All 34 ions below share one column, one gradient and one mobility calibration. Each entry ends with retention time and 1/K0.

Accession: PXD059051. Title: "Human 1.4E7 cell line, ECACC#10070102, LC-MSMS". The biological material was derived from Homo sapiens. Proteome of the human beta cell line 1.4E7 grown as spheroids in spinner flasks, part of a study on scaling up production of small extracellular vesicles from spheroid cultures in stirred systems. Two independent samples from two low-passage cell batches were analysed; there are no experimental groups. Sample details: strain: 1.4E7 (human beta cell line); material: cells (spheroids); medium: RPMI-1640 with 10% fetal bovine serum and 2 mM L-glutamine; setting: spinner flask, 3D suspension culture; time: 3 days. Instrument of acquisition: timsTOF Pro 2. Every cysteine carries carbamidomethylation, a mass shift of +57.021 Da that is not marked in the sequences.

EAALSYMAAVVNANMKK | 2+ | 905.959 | 37.6 min | 1.209
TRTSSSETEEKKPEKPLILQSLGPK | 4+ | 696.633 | 19.0 min | 0.944
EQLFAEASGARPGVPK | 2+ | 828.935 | 21.4 min | 1.091
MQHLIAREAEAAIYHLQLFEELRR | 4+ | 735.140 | 40.2 min | 0.916
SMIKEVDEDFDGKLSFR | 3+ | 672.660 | 31.2 min | 0.901
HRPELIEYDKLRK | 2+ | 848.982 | 13.7 min | 1.093
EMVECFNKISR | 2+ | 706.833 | 18.6 min | 0.976
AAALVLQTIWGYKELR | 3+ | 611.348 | 39.4 min | 0.870
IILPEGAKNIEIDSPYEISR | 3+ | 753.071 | 33.3 min | 0.943
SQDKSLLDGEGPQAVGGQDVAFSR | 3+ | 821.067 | 27.2 min | 0.918
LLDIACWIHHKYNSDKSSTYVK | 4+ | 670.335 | 30.9 min | 0.896
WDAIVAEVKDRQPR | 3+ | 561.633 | 22.4 min | 0.866
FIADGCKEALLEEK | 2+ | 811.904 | 21.7 min | 1.076
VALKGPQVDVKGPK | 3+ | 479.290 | 13.8 min | 0.802
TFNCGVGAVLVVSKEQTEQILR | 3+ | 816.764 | 36.7 min | 1.092
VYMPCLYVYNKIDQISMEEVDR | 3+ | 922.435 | 41.4 min | 0.984
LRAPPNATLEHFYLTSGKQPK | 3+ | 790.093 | 24.6 min | 0.991
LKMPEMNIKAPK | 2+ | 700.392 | 21.7 min | 1.012
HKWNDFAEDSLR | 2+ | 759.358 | 20.4 min | 1.017
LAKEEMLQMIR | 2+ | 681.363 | 27.2 min | 0.973
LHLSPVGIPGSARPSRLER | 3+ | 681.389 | 21.4 min | 0.873
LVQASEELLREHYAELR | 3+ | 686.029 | 28.3 min | 0.929
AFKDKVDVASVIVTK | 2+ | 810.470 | 23.9 min | 1.065
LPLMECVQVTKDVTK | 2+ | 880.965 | 28.9 min | 1.139
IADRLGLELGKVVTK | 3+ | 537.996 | 27.5 min | 0.811
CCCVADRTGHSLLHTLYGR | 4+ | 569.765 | 23.1 min | 0.845
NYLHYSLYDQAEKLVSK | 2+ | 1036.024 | 31.8 min | 1.194
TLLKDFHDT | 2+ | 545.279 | 18.1 min | 0.862
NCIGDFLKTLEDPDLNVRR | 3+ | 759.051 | 40.6 min | 0.960
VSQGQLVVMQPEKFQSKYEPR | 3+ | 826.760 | 25.2 min | 1.033
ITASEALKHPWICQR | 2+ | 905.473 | 24.2 min | 1.137
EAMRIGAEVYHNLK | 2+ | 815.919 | 21.0 min | 1.063
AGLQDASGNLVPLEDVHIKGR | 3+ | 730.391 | 30.2 min | 0.949
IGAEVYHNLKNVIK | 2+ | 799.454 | 23.6 min | 1.100